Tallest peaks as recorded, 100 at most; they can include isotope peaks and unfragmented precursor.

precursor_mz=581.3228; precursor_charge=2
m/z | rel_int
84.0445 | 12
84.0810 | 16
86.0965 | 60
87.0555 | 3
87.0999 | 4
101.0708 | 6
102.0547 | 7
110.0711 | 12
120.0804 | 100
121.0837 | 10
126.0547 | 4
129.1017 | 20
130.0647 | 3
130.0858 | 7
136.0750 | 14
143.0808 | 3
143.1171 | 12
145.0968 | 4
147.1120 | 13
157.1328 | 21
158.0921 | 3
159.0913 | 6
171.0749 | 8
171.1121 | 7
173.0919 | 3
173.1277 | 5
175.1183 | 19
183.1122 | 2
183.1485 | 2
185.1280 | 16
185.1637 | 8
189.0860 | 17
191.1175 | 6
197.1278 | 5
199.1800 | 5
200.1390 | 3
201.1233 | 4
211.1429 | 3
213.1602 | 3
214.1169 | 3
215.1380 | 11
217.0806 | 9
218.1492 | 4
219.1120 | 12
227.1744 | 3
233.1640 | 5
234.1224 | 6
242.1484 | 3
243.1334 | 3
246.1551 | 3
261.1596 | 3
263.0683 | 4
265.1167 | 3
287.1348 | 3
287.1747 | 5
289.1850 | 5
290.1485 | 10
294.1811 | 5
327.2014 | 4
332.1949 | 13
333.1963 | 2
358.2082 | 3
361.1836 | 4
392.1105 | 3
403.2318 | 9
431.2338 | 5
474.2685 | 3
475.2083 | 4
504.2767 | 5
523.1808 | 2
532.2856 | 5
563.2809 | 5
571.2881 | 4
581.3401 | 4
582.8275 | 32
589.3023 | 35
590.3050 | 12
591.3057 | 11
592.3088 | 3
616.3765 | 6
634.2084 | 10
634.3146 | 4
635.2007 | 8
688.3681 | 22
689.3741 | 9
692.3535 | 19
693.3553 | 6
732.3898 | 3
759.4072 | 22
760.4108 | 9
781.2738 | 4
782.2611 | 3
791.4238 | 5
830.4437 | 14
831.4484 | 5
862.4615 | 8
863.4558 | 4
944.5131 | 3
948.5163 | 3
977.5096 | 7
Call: ALFAAVGTAGQR, very strong, 99%
Modifications: none | Monoisotopic mass: 1160.6302 Da | Mass error: +0.7 ppm | Bonds covered: 8 of 11 | Organism: Homo sapiens | Neutral mass: 1160.631 Da | Cleavage: one end was not made by the enzyme
Fragment assignments: y1 175.1183 | y4 431.2338 | y5 532.2856 | y6 589.3023 | y7 688.3681 | y8 759.4072 | y9 830.4437 | y10 977.5096 | b2 185.1280 | b3 332.1949 | b4 403.2318 | b5 474.2685 | y1-NH3 158.0921 | y6-H2O 571.2881 | a2 157.1328 | int. AA 143.0808 | int. AV-CO 143.1171 | int. TA-CO 145.0968 | int. AV 171.1121 | int. TA 173.0919 | int. FA-CO 191.1175 | int. FA 219.1120 | int. LF-CO 233.1640 | int. AAV 242.1484 | int. LF 261.1596 | int. GTAG 287.1348 | int. FAA 290.1485 | imm. Q-NH3 84.0445 | imm. L/I 86.0965 | imm. Q 101.0708 | imm. F 120.0804 | imm. L/I M+1 87.0999 | imm. F M+1 121.0837 | b3 M+1 333.1963 | y6 M+1 590.3050 | y7 M+1 689.3741 | y8 M+1 760.4108 | y9 M+1 831.4484

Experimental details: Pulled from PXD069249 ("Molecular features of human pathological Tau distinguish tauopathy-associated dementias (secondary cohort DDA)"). Source species: Homo sapiens. Conditions of this sample: material: brain tissue, Brodmann area 39; extract: sarkosyl-insoluble fraction; clinical group: corticobasal degeneration. Cleavage enzyme: trypsin. Instrument = Q Exactive HF; fragmentation = HCD.